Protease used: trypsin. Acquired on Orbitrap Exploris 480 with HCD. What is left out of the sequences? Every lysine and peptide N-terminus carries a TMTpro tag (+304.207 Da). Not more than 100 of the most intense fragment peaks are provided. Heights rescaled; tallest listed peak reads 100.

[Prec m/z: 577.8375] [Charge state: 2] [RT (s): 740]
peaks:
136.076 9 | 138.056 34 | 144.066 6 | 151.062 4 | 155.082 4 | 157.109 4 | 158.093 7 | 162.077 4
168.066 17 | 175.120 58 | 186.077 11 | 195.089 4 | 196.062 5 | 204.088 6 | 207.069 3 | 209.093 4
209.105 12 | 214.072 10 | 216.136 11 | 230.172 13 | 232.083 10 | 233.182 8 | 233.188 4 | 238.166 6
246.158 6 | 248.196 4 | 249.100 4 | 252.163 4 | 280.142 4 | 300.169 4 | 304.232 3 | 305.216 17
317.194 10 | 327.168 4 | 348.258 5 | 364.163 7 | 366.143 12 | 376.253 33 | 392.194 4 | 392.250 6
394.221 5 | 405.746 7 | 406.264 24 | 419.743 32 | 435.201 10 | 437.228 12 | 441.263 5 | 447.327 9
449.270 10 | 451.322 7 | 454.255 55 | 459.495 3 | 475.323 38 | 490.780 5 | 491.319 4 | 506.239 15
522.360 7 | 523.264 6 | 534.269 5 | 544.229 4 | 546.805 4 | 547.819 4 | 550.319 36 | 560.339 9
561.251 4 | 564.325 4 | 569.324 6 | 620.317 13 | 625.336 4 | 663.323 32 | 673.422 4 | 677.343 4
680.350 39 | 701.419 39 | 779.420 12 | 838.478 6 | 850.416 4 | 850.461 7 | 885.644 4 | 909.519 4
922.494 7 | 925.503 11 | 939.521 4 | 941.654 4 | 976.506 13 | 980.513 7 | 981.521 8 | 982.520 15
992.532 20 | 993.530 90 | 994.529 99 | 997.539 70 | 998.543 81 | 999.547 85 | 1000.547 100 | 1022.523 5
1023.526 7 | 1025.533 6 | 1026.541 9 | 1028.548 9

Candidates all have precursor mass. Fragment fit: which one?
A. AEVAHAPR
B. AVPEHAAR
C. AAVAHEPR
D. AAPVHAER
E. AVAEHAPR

Answer: B, AVPEHAAR.

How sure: 0.99
What each peak is:
157.109	y1-H2O
158.093	y1-NH3
175.120	y1
246.158	y2
280.142	internal HAA
300.169	y3-NH3
305.216	intact tag
317.194	y3
348.258	a1
364.163	internal PEH
376.253	b1
419.743	b5^2
435.201	internal PEHA
437.228	y4-NH3
447.327	a2
454.255	y4
475.323	b2
490.780	b7^2
506.239	internal PEHAA
569.324	prec-NH3^2
663.323	y6-NH3
673.422	a4
680.350	y6
701.419	b4
779.420	y7
838.478	b5
909.519	b6